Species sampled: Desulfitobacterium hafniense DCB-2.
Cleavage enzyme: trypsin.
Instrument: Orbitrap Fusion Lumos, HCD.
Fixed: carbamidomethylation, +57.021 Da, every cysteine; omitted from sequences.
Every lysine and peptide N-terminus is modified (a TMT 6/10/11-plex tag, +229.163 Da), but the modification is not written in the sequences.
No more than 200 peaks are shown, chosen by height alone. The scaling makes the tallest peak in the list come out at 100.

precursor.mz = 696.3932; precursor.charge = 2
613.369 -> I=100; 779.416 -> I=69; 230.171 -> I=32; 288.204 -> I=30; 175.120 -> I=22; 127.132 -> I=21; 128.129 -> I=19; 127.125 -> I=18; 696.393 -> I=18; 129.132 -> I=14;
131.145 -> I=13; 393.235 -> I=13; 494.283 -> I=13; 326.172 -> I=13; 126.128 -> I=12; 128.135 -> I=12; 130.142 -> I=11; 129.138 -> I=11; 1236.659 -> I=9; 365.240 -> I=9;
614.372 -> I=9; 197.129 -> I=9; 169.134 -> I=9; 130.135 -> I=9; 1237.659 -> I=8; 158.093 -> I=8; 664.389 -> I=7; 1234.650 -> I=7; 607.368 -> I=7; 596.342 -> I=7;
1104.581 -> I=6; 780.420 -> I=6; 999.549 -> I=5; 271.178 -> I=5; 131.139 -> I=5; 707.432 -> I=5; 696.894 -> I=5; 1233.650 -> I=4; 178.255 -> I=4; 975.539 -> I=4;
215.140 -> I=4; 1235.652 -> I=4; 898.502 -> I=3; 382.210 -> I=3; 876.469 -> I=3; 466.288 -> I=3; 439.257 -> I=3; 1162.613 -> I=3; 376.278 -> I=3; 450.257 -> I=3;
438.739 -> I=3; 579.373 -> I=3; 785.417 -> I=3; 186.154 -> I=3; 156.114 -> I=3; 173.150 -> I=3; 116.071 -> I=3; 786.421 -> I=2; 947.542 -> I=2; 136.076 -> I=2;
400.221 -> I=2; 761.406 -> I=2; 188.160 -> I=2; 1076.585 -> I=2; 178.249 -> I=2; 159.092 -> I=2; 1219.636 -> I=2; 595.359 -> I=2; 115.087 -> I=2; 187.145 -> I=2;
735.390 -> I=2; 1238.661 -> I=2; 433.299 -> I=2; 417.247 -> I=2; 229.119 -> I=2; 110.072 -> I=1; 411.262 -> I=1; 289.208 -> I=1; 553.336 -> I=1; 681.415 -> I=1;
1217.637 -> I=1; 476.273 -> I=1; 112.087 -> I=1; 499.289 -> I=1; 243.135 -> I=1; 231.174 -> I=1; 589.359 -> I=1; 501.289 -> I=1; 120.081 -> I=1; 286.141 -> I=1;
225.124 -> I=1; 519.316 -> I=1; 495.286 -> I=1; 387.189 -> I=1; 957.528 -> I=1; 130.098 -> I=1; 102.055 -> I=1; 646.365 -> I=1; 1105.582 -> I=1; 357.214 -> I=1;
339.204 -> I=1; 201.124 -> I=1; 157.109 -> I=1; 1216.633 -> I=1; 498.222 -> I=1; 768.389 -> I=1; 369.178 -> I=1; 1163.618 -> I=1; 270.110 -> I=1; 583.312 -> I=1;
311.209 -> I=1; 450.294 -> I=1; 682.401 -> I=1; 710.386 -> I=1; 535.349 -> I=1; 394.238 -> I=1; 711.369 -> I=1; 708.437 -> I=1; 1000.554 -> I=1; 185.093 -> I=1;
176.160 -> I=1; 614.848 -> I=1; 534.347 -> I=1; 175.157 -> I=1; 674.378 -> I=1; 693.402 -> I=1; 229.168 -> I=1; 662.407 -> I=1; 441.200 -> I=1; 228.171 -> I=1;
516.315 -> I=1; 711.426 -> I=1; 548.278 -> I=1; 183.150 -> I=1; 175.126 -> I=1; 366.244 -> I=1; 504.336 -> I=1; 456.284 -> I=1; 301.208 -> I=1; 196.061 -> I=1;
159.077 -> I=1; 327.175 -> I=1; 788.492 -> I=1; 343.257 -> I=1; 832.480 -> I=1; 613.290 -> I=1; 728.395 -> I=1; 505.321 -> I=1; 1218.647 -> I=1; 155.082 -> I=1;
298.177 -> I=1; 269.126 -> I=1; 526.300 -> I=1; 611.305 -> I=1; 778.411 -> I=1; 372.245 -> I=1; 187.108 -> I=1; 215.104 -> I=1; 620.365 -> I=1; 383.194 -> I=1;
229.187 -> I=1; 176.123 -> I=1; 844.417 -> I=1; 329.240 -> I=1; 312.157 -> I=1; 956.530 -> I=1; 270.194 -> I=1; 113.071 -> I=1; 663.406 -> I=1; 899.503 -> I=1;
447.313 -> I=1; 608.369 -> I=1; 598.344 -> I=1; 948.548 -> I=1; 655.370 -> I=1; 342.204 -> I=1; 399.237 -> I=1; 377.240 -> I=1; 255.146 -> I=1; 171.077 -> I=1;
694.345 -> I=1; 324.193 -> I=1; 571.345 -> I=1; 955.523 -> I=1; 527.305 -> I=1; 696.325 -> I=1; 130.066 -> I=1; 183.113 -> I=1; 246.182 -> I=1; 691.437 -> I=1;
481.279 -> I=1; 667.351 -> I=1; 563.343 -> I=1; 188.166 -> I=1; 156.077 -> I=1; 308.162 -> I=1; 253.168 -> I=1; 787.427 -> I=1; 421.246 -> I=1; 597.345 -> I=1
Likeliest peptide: YTLGDPVELR (confidence 0.99)
PTMs: only the fixed ones; Chemical formula: C60[13C]4H103N14[15N]O19; Monoisotopic mass: 1390.7659 Da; Mass error: +4.3 ppm; Explained intensity: 82%; Backbone bonds with an ion: 9 of 9; Protein match: LPXTG-motif cell wall anchor domain protein (Dhaf_4303, B8FUN8); Taxon: Desulfitobacterium hafniense; Observed mass: 1390.772 Da; Order not fixed by the main ion series: none
Fragment annotation: 102.055 E immonium, 112.087 R-NH3 immonium, 126.128 reporter, 127.125 reporter, 127.132 reporter, 128.129 reporter, 128.135 reporter, 129.132 reporter, 129.138 reporter, 130.135 reporter, 130.142 reporter, 131.139 reporter, 131.145 reporter, 136.076 Y immonium, 157.109 y1-H2O+, 158.093 y1-NH3+, 169.134 int. PV-CO, 175.120 y1+, 176.123 y1+ 13C, 187.145 int. TL-CO, 197.129 int. PV, 201.124 int. VE-CO, 215.140 int. TL, 225.124 int. EL-H2O, 229.119 int. VE, 230.171 whole tag, 231.174 whole tag 13C, 243.135 int. EL, 270.110 int. GDP, 270.194 y2-H2O+, 271.178 y2-NH3+, 286.141 int. LGD, 288.204 y2+, 289.208 y2+ 13C, 308.162 int. PVE-H2O, 312.157 int. DPV, 324.193 int. VEL-H2O, 326.172 int. PVE, 327.175 int. PVE 13C, 342.204 int. VEL, 365.240 a1+, 366.244 a1+ 13C, 369.178 int. GDPV, 383.194 int. LGDP, 387.189 int. TLGD, 393.235 b1+, 394.238 b1+ 13C, 399.237 y3-H2O+, 400.221 y3-NH3+, 417.247 y3+, 439.257 int. PVEL, 441.200 int. DPVE, 466.288 a2+, 476.273 b2-H2O+, 494.283 b2+, 495.286 b2+ 13C, 499.289 y4-NH3+, 516.315 y4+, 579.373 a3+, 589.359 b3-H2O+, 595.359 y5-H2O+, 596.342 y5-NH3+, 597.345 y5-NH3+ 13C, 607.368 b3+, 608.369 b3+ 13C, 613.369 y5+, 614.372 y5+ 13C, 664.389 b4+, 696.393 prec++, 696.894 prec++ 13C, 710.386 y6-H2O+, 711.369 y6-NH3+, 728.395 y6+, 761.406 b5-H2O+, 768.389 y7-NH3+, 779.416 b5+, 780.420 b5+ 13C, 785.417 y7+, 786.421 y7+ 13C, 787.427 y7+ 13C2, 876.469 b6+, 898.502 y8+, 899.503 y8+ 13C, 947.542 a7+, 948.548 a7+ 13C, 957.528 b7-H2O+, 975.539 b7+, 999.549 y9+, 1000.554 y9+ 13C, 1076.585 a8+, 1104.581 b8+, 1105.582 b8+ 13C